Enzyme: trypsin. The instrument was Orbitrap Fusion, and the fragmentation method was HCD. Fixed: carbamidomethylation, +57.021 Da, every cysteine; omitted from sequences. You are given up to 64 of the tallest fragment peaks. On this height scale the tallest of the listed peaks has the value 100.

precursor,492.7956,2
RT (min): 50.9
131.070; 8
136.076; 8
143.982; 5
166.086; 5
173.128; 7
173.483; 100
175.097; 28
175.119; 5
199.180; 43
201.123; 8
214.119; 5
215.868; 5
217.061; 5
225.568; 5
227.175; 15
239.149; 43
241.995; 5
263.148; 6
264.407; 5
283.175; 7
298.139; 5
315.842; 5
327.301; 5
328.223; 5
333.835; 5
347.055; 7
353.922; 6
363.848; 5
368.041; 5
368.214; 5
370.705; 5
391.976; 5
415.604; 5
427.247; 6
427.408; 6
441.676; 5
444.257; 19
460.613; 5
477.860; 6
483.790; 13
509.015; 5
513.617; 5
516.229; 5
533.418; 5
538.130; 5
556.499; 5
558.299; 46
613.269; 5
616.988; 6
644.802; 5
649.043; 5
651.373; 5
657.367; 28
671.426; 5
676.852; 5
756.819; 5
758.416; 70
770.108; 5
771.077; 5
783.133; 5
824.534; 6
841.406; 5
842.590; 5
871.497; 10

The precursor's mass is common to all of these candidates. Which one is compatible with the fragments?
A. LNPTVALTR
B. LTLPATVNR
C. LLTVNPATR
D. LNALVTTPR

Option C: LLTVNPATR.

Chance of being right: 99%
Peak labels:
mz,ion
175.119,y1
444.257,y4
558.299,y5
657.367,y6
758.416,y7
871.497,y8
227.175,b2
328.223,b3
214.119,y4-NH3++
370.705,y7-H2O++
427.247,y8-H2O++
199.180,a2
483.790,parent-H2O++